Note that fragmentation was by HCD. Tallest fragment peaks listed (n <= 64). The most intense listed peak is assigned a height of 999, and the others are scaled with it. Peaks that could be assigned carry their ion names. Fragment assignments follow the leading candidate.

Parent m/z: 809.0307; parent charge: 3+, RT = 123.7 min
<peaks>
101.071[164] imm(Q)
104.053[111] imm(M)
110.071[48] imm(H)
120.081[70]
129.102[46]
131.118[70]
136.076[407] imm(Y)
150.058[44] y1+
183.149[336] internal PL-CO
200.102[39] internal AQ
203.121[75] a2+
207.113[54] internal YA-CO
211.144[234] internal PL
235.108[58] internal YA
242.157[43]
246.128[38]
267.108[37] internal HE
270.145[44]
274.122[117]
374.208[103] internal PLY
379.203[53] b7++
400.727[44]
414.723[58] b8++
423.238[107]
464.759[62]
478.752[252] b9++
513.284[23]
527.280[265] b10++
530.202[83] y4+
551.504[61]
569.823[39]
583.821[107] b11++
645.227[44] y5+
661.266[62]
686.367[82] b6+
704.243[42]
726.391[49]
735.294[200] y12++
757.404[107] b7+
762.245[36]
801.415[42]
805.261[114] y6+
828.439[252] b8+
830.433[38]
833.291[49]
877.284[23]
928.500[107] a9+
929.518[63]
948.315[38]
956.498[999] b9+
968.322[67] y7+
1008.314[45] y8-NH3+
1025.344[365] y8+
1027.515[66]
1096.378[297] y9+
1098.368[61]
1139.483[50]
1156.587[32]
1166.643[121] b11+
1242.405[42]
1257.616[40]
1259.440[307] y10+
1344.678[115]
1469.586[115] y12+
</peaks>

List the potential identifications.
MVERGIAAQPLYAGYC(+57.02)N(+0.98)HENM
Confidence: good
Alternatives: MVERGIAAQPLYAGYC(+57.02)NHEN(+0.98)M (speculative)